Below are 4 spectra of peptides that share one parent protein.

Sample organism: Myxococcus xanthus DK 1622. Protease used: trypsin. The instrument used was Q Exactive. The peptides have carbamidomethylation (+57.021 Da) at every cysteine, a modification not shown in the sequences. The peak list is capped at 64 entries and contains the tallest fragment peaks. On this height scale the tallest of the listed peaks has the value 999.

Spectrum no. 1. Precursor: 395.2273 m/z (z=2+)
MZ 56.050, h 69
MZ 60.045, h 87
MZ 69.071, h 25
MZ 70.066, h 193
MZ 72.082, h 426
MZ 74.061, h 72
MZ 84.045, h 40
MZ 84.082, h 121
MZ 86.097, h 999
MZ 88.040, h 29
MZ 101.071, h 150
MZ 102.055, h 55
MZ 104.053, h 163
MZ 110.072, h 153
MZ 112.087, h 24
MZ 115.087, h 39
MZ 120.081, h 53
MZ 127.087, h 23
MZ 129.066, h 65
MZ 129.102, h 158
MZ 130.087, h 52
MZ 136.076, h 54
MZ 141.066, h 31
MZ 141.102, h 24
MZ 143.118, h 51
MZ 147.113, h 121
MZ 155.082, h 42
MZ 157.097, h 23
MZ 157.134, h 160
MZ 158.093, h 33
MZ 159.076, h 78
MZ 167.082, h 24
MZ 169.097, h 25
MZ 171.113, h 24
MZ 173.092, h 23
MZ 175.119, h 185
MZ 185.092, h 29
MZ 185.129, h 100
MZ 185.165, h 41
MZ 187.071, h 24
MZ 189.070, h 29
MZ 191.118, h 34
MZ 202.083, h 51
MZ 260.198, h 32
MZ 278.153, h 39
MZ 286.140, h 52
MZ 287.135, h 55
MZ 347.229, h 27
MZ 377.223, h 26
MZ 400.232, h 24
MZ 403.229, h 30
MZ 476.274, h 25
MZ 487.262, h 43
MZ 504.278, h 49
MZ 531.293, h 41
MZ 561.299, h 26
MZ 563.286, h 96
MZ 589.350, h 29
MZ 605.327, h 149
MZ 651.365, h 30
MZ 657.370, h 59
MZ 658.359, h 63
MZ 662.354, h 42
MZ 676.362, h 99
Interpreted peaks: y1 175.119; y3 403.229; y4 504.278; y5 605.327; y6 676.362; b2 185.129; y1-17 158.093; a2 157.134; Imm-T 74.061; Imm-L/I 86.097; Imm-D 88.040; Imm-R-17 112.087
Possible identities:
* IATTLDR [99%]

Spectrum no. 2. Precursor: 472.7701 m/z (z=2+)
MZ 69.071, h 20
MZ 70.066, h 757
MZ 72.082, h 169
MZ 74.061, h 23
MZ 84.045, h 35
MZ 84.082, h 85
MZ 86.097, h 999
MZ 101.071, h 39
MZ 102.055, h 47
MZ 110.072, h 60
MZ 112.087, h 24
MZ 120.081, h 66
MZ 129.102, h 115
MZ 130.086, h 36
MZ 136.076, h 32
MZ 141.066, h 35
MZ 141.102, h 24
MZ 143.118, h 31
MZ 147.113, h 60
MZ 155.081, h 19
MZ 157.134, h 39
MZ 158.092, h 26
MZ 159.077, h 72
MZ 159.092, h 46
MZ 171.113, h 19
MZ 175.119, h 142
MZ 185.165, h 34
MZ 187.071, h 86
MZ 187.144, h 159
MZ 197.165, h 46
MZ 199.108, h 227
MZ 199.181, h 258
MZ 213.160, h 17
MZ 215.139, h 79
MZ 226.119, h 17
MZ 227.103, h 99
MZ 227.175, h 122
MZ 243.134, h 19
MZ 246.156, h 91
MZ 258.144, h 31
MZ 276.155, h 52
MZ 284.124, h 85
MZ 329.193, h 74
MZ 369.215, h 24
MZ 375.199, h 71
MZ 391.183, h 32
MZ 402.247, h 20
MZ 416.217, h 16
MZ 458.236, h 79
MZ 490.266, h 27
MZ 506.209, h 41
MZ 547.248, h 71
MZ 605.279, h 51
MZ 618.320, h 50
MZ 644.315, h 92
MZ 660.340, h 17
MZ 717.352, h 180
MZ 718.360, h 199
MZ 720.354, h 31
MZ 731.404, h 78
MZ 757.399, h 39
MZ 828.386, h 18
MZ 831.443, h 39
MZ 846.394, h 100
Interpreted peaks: y1 147.113; y2 276.155; y3 391.183; y4 506.209; y5 605.279; y6 718.360; y7 831.443; b2 227.175; y1-18 129.102; y1-17 130.086; y2-18 258.144; a2 199.181; Imm-V 72.082; Imm-E-18 84.045; Imm-K-17 84.082; Imm-L/I 86.097; Imm-E 102.055
Possible identities:
* ILLVDDEK [99%]
Likely co-fragmented peptide: GELWEGPR, 2+, precursor 472.24. Ions: y1 175.119; b2 187.071; y3 329.193; y4 458.236; y5 644.315; y6 757.399

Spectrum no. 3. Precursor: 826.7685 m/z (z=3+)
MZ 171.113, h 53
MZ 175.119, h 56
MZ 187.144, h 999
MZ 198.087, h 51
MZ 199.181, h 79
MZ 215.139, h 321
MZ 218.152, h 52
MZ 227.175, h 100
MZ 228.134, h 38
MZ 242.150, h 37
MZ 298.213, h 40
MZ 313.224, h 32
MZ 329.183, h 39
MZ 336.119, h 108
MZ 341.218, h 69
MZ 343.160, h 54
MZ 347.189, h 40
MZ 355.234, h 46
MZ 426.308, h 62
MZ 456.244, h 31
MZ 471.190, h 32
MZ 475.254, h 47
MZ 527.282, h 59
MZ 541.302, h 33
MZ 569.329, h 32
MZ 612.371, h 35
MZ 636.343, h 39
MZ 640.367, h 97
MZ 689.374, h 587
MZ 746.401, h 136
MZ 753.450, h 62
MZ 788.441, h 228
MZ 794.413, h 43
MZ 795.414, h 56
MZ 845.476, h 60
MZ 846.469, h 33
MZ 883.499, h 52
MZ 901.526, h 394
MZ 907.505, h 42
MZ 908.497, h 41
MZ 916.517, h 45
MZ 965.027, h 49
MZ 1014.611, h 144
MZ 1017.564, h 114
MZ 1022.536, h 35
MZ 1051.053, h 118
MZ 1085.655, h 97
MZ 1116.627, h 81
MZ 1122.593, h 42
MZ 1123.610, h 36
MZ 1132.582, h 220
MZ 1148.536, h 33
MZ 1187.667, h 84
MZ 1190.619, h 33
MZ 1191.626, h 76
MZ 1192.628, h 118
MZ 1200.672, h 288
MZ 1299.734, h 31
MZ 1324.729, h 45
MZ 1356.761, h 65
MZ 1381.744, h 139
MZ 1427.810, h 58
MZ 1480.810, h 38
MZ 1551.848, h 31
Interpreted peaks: y2 218.152; y3 347.189; y4 475.254; y6 689.374; y7 746.401; y8 845.476; y9 916.517; y10 1017.564; y11 1116.627; y12 1187.667; y13 1324.729; y14 1381.744; y15 1480.810; y16 1551.848; y18^2 883.499; y19^2 965.027; y20^2 1022.536; y21^2 1051.053; y22^2 1132.582; b2 215.139; y3-18 329.183; a2 187.144; internal-AV 171.113; internal-AVG 228.134; internal-LQ 242.150; internal-YGD 336.119
Possible identities:
* TLYGDYLTAVGHAVTAVGTLQEAK [99%]
Likely co-fragmented peptide: LLAGVDAILVPGGFGVR, 2+, precursor 827.49. Ions: y1 175.119; b2 227.175; b3 298.213; b4 355.234; b6 569.329; b7 640.367; b8 753.450; y8 788.441; y9 901.526; y10 1014.611; y11 1085.655; y12 1200.672; y14 1356.761; y15 1427.810

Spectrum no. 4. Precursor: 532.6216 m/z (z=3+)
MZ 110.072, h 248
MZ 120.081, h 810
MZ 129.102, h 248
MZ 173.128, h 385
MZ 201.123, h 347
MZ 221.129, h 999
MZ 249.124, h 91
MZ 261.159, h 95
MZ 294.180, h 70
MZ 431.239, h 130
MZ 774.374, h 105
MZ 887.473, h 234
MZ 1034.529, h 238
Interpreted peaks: y2 294.180; y3 431.239; y6 774.374; y8 1034.529; b2 249.124; y1-18 129.102; a2 221.129; internal-SL-28 173.128; internal-SL 201.123; internal-LF 261.159; Imm-H 110.072; Imm-F 120.081
Possible identities:
* TFSLLFLDLDHFK [99%]

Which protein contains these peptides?
diguanylate cyclase (MXAN_4463, Q1D3Y9).

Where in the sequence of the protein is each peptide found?
ILLVDDEK (4-11), TLYGDYLTAVGHAVTAVGTLQEAK (15-38), IATTLDR (142-148), TFSLLFLDLDHFK (308-320).

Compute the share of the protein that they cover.
52 of 457 residues (11%).